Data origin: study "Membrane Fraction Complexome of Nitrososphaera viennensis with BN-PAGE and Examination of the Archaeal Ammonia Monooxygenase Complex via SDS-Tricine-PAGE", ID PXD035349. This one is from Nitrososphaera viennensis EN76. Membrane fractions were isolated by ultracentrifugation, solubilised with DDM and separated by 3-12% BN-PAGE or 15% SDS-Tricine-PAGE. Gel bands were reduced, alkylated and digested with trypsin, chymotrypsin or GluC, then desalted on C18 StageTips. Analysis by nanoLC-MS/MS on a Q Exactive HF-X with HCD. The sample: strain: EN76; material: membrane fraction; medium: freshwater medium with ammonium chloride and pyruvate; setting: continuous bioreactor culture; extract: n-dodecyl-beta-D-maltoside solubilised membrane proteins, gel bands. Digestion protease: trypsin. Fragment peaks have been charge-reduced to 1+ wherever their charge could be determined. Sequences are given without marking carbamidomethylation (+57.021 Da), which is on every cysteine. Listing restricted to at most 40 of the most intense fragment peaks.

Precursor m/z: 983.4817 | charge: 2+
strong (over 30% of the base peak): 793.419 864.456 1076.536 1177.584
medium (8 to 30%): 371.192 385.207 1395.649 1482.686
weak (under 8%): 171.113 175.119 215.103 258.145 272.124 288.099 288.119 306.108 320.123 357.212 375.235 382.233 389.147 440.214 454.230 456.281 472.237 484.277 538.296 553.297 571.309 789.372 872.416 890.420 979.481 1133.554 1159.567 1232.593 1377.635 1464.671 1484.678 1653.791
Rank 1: VDVGLSW[Dioxidation]TPDAPGTYTVR
ID confidence: 90%
Modifications: dioxidation on W7 | Monoisotopic mass: 1964.9480 Da | Error: +0.4 ppm | Explained intensity: 92% | Cleavages seen: 12 of 17 | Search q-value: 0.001 | Protein match: Uncharacterized protein (NVIE_016740, A0A060HS03) | Position in protein: 1161-1178 | Observed mass: 1964.949 Da | Order taken from the database: V1-D2, V3-G4, P12-T14, T16-V17
Explained peaks:
175.119,y1
375.235,y3
538.296,y4
793.419,y7
864.456,y8
979.481,y9
1076.536,y10
1177.584,y11
1395.649,y12
1482.686,y13
215.103,b2
371.192,b4
484.277,b5
571.309,b6
789.372,b7
890.420,b8
1159.567,y11-H2O
1377.635,y12-H2O
1464.671,y13-H2O
553.297,b6-H2O
872.416,b8-H2O
456.281,a5
171.113,int GL
258.145,int GLS
272.124,int DVG
288.099,int SW[Dioxidation]-H2O
306.108,int SW[Dioxidation]
320.123,int W[Dioxidation]T
357.212,int VGLS
385.207,int DVGL